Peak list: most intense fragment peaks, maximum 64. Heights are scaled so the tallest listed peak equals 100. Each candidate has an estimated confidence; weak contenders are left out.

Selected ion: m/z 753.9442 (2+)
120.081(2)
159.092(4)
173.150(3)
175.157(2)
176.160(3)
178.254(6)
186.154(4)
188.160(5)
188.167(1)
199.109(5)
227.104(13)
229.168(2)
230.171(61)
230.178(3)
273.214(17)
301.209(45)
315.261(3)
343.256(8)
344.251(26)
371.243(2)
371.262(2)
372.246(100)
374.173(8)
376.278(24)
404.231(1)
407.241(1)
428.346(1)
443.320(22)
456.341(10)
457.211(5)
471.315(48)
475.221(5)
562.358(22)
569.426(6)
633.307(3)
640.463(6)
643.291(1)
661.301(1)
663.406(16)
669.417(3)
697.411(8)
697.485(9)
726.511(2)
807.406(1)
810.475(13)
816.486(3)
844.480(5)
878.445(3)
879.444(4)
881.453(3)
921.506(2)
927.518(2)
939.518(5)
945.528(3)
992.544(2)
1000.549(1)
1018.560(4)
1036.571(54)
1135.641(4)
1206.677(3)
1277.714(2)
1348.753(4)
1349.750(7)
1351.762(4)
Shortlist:
1) (tmt)-AAVPEFTWK(tmt) 99%
Molecular formula: C67[13C]8H113N13[15N]2O17; Monoisotopic mass: 1505.8648 Da; Precursor mass error: +6.0 ppm; Bond coverage: 8 of 8; Organism: Desulfitobacterium hafniense; Precursor neutral mass: 1505.874 Da
Peaks accounted for:
376.278  y1
562.358  y2
663.406  y3
810.475  y4
939.518  y5
1036.571  y6
1135.641  y7
1206.677  y8
301.209  b1
372.246  b2
471.315  b3
697.411  b5
844.480  b6
945.528  b7
921.506  y5-H2O
1018.560  y6-H2O
927.518  b7-H2O
273.214  a1
344.251  a2
443.320  a3
669.417  a5
816.486  a6
199.109  internal PE-CO
227.104  internal PE
374.173  internal PEF
475.221  internal PEFT
661.301  internal PEFTW
120.081  imm F
159.092  imm W
230.171  whole tag

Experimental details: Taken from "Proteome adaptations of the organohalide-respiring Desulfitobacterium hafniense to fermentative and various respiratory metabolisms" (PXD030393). organism=Desulfitobacterium hafniense DCB-2. Sample conditions: strain: DCB-2; material: cells; extract: OFF-Gel peptide fraction; fraction: 07. The enzyme used for digestion was trypsin. The peptide ions were fragmented by HCD; the mass spectrometer was Orbitrap Fusion Lumos.